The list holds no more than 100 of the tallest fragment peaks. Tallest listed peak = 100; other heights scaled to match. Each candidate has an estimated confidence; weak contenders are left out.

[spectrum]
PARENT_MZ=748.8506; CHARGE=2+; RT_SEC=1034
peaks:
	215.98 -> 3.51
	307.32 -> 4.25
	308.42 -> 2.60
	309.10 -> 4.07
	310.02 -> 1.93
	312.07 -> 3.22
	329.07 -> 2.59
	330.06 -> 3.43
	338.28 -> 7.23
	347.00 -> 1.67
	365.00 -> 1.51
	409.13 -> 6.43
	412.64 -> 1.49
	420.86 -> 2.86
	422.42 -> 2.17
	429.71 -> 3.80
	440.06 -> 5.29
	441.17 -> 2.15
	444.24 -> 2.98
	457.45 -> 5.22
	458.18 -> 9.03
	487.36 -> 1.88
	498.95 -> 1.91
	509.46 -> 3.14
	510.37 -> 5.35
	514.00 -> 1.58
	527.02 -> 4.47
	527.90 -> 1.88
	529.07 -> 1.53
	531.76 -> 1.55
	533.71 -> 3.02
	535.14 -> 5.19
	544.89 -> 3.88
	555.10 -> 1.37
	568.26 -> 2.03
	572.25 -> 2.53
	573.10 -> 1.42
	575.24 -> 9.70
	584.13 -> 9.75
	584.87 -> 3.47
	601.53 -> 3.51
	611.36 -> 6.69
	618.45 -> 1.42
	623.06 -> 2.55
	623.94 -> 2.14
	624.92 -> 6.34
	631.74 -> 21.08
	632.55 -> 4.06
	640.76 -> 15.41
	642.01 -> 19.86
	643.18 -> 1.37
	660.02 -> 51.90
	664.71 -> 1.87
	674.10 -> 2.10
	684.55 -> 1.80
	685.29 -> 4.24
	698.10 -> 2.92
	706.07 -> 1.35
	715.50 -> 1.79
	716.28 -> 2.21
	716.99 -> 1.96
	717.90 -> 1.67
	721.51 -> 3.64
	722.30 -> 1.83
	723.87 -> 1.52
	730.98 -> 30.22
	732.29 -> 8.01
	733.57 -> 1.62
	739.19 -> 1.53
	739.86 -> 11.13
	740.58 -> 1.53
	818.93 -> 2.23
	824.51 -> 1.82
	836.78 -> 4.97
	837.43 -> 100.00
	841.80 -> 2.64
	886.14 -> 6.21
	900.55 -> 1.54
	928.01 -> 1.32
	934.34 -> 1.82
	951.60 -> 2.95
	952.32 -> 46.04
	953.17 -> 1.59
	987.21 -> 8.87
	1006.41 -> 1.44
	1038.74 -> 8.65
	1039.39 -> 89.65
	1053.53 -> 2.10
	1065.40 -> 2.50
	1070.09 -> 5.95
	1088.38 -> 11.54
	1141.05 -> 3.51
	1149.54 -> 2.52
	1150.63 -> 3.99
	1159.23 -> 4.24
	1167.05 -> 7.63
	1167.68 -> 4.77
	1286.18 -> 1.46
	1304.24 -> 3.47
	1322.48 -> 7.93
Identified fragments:
- y(2) +YR, 338.28
- y(3) +A, 409.13
- y(4) +T, 510.37
- y(5) +T, 611.36
- y(7) +PE, 837.43
- y(8) +D, 952.32
- y(9) +S, 1039.39
- y(10)++ +Q, 584.13
- y(11)++ +L, 640.76
- b(3) +TDL, 330.06
- b(4) +Q, 458.18
- b(6) +SD, 660.02
- b(9) +PET, 987.21
- b(10) +T, 1088.38
- b(12) +AY, 1322.48
- y(10)-H2O, 1149.54
- y(10)-H2O++, 575.24
- y(11)-H2O++, 631.74
- b(3)-H2O, 312.07
- b(4)-H2O, 440.06
- b(5)-H2O, 527.02
- b(6)-H2O, 642.01
- prec-H2O++, 739.86
- b(5)-H2O M+1, 527.90
- y(8) M+1, 953.17
Leading candidate: TDLQSDPETTAYR
ID confidence: 0.99
Not ruled out: nothing close
Mods: none
Elemental formula: C62H97N17O26
Calculated mass: 1495.6791 Da
Backbone bonds with an ion: 10 of 12
Species: Trichococcus patagoniensis
Observed mass: 1495.687 Da
Residues the ladder does not order: T1-D2, P7-E8

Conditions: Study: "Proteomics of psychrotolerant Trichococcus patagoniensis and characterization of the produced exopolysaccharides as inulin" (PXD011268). Sampled organism(s): Trichococcus patagoniensis. Conditions of this sample: strain: DSM 18806T; material: cells; treatment: growth at 0 °C; extract: French press lysate, in-gel tryptic digest; fraction: gel slice c. Protease for the digest: trypsin. Acquisition: CID on LTQ Orbitrap. Fragment masses are of low resolution, good to about 0.5 m/z.